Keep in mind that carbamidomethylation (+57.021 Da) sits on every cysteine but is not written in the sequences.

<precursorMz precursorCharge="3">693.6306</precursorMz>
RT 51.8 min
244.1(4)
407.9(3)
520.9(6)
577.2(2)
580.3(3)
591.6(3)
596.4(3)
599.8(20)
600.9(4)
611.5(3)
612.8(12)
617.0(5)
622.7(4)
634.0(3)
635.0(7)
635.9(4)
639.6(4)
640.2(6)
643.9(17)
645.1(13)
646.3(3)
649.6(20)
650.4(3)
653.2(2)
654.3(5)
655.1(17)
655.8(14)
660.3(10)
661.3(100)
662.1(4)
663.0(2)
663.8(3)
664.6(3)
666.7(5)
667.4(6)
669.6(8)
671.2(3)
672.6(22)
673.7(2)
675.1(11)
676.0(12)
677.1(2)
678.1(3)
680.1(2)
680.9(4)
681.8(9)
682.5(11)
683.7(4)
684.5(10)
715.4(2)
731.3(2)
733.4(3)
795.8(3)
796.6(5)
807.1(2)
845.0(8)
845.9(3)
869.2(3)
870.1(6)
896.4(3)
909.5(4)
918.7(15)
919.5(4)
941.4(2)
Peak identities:
m/z 661.3: p-H3PO4(3+)
m/z 918.7: y15(2+)
m/z 612.8: y15(3+)
m/z 845.0: y14(2+)
m/z 244.1: b2
m/z 634.0: b12-H3PO4(2+)
m/z 715.4: y5
m/z 941.4: b9-H3PO4
m/z 577.2: y9(2+)
Rank 1: DQFGSSHS[Phospho]LPEVQQHM[Oxidation]R
P(correct): 70%
Also possible: DQFGS[Phospho]SHSLPEVQQHM[Oxidation]R, probability 15%; DQFGSS[Phospho]HSLPEVQQHM[Oxidation]R, probability 10%
From protein: Protein piccolo (Pclo, Q9QYX7) | Organism: Mus musculus | Precursor neutral mass: 2077.870 Da

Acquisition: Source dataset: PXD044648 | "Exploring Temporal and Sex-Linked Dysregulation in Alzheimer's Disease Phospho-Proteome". This one is from Mus musculus. Experimental condition: material: hippocampus; time: 9 months of age; extract: TiO2-enriched phosphopeptides. enzyme=trypsin. Instrument: LTQ Orbitrap Elite; fragmentation: CID. The fragment scans are low resolution (about ±0.5 m/z).